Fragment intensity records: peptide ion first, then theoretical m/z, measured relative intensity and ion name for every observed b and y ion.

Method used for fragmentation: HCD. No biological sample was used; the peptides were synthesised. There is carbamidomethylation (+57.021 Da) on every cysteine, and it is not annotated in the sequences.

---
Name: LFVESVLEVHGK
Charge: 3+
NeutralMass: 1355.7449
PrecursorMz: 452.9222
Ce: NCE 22
productMz: [147.113,204.134,261.160,341.193,341.698,360.228,391.232,434.748,440.262,499.269,548.803,569.304,576.303,577.316,622.338,675.371,682.388,781.457,868.489,997.531]
i: [0.7,2.6,27.3,2.3,4.6,3.1,1.3,7.1,4.8,16.9,100.0,10.8,1.9,0.9,36.6,3.3,10.6,1.9,10.9,3.9]
ann: ["y1+","y2+","b2+","y3+","y6++","b3+","y7++","y8++","y4+","y9++","y10++","y5+","b5+","b10++","y11++","b6+","y6+","y7+","y8+","y9+"]

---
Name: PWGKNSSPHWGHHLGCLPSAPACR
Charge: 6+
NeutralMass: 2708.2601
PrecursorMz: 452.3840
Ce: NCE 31
productMz: [175.119,252.123,284.139,287.642,335.150,406.187,496.241,503.239,503.569,541.264,560.271,574.277,613.615,651.309,661.309,670.331,686.321,754.850,757.363,919.918]
i: [22.4,74.1,16.6,2.9,13.5,58.9,12.8,100.0,14.1,9.8,16.5,5.6,36.0,4.4,7.8,4.7,18.3,7.6,3.8,4.7]
ann: ["y1+","y4++","b2+","y5++","y2+","y3+","b9++","y4+","b13+++","b14+++","b15+++","y5+","b16+++","b17+++","y6+","b6+","b12++","b13++","b7+","b16++"]

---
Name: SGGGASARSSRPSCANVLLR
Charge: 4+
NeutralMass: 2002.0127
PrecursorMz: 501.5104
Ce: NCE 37
productMz: [145.061,175.119,202.082,288.203,401.287,500.355,515.279,529.623,536.268,558.634,582.313,601.320,610.308,614.398,620.327,639.334,644.311,685.436,695.318,731.343,752.339,845.466,932.498,1029.551]
i: [17.0,28.4,2.2,4.5,6.0,3.5,2.9,2.1,1.3,6.4,6.2,20.8,4.2,4.1,81.2,100.0,1.3,5.2,1.2,1.3,2.4,4.8,3.3,12.1]
ann: ["b2+","y1+","b3+","y2+","y3+","y4+","y9++","y14+++","b12++","y15+++","y16+++","y17+++","b19+++","y5+","y18+++","y19+++","b8+","y6+","b15++","b9+","b16++","y7+","y8+","y9+"]

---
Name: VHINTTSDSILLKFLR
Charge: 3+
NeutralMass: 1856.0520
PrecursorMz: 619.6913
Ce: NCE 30
productMz: [175.119,237.135,282.187,288.203,338.729,350.219,395.271,435.271,451.813,464.262,478.228,495.329,552.842,563.366,565.309,596.358,646.882,666.357,676.450,697.406,754.428,785.435,789.535,810.970,868.416,879.499,902.619,955.448,989.651,1068.532,1104.678,1181.616,1191.710,1292.757,1294.700,1393.805]
i: [9.4,92.7,4.2,5.9,4.7,29.3,12.6,25.0,3.1,2.7,6.7,13.2,2.6,37.8,2.8,7.3,15.3,3.1,43.5,22.3,63.8,0.9,39.4,100.0,9.2,3.0,6.0,14.8,10.2,8.5,7.2,5.0,12.9,7.7,1.0,4.3]
ann: ["y1+","b2+","y4++","y2+","y5++","b3+","y6++","y3+","y7++","b4+","b9++","y8++","y9++","y4+","b5+","y10++","y11++","b6+","y5+","y12++","y13++","b14++","y6+","y14++","b8+","y15++","y7+","b9+","y8+","b10+","y9+","b11+","y10+","y11+","b12+","y12+"]

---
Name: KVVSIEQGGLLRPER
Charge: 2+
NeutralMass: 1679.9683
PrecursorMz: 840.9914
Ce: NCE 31
productMz: [175.119,228.171,327.239,401.214,414.271,513.296,527.355,557.315,634.359,656.398,677.875,727.410,753.936,776.944,897.526,1025.585,1124.667,1154.628,1267.712,1280.769,1354.744,1453.812,1506.864]
i: [100.0,9.9,19.0,71.2,6.5,27.6,21.2,9.8,10.4,23.3,21.9,65.1,6.3,19.0,13.5,32.3,10.4,13.1,8.9,46.4,18.1,7.0,74.5]
ann: ["y1+","b2+","b3+","y3+","b4+","y9++","b5+","y4+","y11++","b6+","y12++","y13++","b14++","y14++","y8+","y9+","b11+","y10+","y11+","b12+","y12+","y13+","b14+"]

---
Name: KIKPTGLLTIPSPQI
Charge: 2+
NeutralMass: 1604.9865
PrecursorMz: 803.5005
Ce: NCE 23
productMz: [242.186,260.160,357.213,370.281,444.245,476.813,533.355,541.298,568.382,581.882,625.398,625.403,654.382,673.924,682.911,737.953,755.430,851.571,868.514,952.619,1065.703,1162.756,1236.720,1249.788,1364.815]
i: [4.3,2.5,87.8,10.3,6.0,0.7,1.6,100.0,1.3,1.4,4.9,4.9,9.9,4.0,2.3,34.2,2.5,8.6,5.4,9.2,87.0,3.1,6.7,22.9,1.0]
ann: ["b2+","y2+","y3+","b3+","y4+","b9++","b10++","y5+","b5+","b11++","b12++","b6+","y6+","b13++","y13++","b14++","y7+","b8+","y8+","b9+","b10+","b11+","y12+","b12+","y13+"]

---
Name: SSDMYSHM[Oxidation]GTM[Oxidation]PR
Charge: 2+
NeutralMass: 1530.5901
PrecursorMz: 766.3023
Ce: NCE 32
productMz: [175.119,272.172,290.098,421.139,431.189,474.705,577.276,621.757,679.270,724.312,808.293,861.371,948.403,955.328,1111.466,1444.565]
i: [5.4,30.1,100.0,32.9,20.6,19.8,41.5,18.4,6.7,19.8,15.5,20.9,45.8,7.0,16.0,4.1]
ann: ["y1+","y2+","b3+","b4+","y7++","y8++","y5+","y10++","y11++","y6+","b7+","y7+","y8+","b8+","y9+","y12+"]